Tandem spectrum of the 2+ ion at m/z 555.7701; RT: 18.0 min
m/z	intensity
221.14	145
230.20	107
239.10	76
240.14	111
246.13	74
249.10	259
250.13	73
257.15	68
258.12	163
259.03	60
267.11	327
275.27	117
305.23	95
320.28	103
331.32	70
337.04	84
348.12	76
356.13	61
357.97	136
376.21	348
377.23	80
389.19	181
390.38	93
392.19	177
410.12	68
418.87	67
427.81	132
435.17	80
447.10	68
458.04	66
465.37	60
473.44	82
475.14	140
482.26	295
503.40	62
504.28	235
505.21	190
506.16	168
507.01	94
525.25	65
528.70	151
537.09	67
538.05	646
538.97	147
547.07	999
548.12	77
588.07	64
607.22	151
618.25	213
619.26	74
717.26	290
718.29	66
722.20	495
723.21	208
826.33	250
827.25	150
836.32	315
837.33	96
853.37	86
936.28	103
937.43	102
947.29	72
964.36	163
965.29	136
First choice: RYWTDNQK
Posterior probability: 0.99
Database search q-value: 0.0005
Protein: Uncharacterized protein YjdB (yjdB, O31643)
Residues: 71-78
Order taken from the database: R1-W3
Fragment annotation:
221.14	145	?
230.20	107	?
239.10	76	?
240.14	111	?
246.13	74	?
249.10	259	?
250.13	73	?
257.15	68	y2-H2O
258.12	163	y2-NH3
259.03	60	?
267.11	327	?
275.27	117	?
305.23	95	?
320.28	103	?
331.32	70	?
337.04	84	?
348.12	76	?
356.13	61	?
357.97	136	?
376.21	348	?
377.23	80	?
389.19	181	y3
390.38	93	?
392.19	177	?
410.12	68	?
418.87	67	?
427.81	132	?
435.17	80	?
447.10	68	?
458.04	66	?
465.37	60	?
473.44	82	?
475.14	140	?
482.26	295	?
503.40	62	?
504.28	235	y4
505.21	190	?
506.16	168	b3
507.01	94	?
525.25	65	?
528.70	151	?
537.09	67	?
538.05	646	?
538.97	147	?
547.07	999	parent-H2O++
548.12	77	?
588.07	64	?
607.22	151	b4
618.25	213	?
619.26	74	?
717.26	290	?
718.29	66	?
722.20	495	b5
723.21	208	b5 iso1
826.33	250	?
827.25	150	?
836.32	315	b6
837.33	96	b6 iso1
853.37	86	?
936.28	103	?
937.43	102	?
947.29	72	b7-NH3
964.36	163	b7
965.29	136	?

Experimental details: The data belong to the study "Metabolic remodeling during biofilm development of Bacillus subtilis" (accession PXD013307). Derived from Bacillus subtilis subsp. subtilis NCIB 3610 = ATCC 6051 = DSM 10. Digestion: trypsin. Peptide fragmentation: HCD. Expect fragment mass errors of up to 0.5 m/z.